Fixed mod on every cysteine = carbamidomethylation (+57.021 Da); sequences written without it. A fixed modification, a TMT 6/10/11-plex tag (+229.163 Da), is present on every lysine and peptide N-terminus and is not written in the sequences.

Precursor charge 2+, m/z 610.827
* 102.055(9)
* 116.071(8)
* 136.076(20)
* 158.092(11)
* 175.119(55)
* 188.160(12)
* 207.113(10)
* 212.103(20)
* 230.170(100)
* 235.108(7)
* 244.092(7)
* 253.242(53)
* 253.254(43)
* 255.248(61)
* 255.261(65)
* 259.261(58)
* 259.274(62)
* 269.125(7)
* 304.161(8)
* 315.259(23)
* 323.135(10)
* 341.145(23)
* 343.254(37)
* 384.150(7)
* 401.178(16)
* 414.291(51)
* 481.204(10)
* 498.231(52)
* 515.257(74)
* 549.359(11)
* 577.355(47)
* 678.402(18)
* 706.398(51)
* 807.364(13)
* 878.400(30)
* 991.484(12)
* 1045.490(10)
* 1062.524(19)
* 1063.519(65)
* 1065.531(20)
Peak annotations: tag ion = 230.17, y4 = 515.26, y1 = 175.12, y4-NH3 = 498.23, b4 = 706.40, b2 = 414.29, b3 = 577.36, b1 = 343.25, y7 = 878.40, a1 = 315.26, int EPN = 341.15, int PN = 212.10, Imm-Y = 136.08, a4 = 678.40, y3-NH3 = 401.18, y6 = 807.36, y1-NH3 = 158.09, a3 = 549.36, int EPN-H2O = 323.14, int AY-CO = 207.11, Imm-E = 102.06, y2 = 304.16, int AY = 235.11, int NE = 244.09
Rank 1: LAYEPNER (confidence 0.99)
Modifications: only the fixed ones | Formula: C51[13C]4H86N13[15N]O17 | Bond coverage: 6 of 7 | Protein: Alpha-aminoadipic semialdehyde synthase (MGAL_10B066586, A0A8B6BGG4) | Organism: Mytilus galloprovincialis | Precursor neutral mass: 1219.639 Da | Residues whose order the peaks leave open: P5-N6

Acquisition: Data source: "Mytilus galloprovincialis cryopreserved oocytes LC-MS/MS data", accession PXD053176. Organism of origin: Mytilus galloprovincialis. Sample details: material: oocytes; multiplexed conditions: seawater control, DMSO 1.5 M, ethylene glycol 1.5 M, each cryoprotectant with flash freezing or monitored slow freezing; fraction: 2. The proteins had been digested by trypsin. Mass spectrometer used: LTQ Orbitrap Elite.